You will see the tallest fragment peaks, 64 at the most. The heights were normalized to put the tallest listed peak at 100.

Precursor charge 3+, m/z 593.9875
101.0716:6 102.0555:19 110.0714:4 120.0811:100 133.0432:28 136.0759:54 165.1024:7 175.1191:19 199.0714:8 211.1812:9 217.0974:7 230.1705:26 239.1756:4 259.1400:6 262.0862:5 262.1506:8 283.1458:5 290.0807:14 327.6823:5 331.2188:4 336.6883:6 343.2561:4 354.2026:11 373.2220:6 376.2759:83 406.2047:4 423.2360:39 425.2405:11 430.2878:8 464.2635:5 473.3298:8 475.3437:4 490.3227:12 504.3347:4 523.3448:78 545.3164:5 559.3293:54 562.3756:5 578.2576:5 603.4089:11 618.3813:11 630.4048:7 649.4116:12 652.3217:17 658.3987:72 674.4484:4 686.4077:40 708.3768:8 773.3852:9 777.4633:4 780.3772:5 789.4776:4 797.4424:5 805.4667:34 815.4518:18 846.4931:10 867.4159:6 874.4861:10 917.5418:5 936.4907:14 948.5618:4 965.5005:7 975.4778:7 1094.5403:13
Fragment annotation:
- 120.0811: imm. F
- 376.2759: y(1)
- 523.3448: y(2)
- 658.3987: b(4)
- 136.0759: imm. Y
- 559.3293: b(3)
- 686.4077: y(3)
- 805.4667: b(5)
- 133.0432: imm. C(cam)
- 230.1705: cleaved tag
- 102.0555: imm. E
- 815.4518: y(4)
- 290.0807: int C[Carbamidomethyl]E
- 1094.5403: b(7)
- 430.2878: b(2)
- 975.4778: y(5)
- 630.4048: a(4)
- 965.5005: b(6)
- 262.0862: int C[Carbamidomethyl]E-28
- 797.4424: y(4)-18
- 331.2188: b(1)
Peptide candidates:
  [TMT6plex]-TVEVFC[Carbamidomethyl]EYFK[TMT6plex], 99%
Mods: a TMT 6/10/11-plex tag on the N-terminus, carbamidomethylation on C6 and a TMT 6/10/11-plex tag on K10
Formula: C78[13C]8H128N14[15N]2O22S
Error: +4.9 ppm
Matched intensity: 66%
Backbone bonds with an ion: 9 of 9
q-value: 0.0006
Species: Rattus norvegicus

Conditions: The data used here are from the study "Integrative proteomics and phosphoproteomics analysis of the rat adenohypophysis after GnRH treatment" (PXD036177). The sample was sourced from Rattus norvegicus. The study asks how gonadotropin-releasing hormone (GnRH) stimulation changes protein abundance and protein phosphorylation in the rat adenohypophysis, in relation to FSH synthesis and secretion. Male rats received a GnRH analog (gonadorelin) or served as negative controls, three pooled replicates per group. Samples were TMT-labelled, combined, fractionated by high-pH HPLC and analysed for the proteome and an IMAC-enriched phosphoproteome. Recorded for this sample: material: adenohypophysis; multiplexed conditions: negative control and GnRH (gonadorelin) treated. Protease used: trypsin. Mass spectrometer: Q Exactive HF. Fragmentation method: HCD.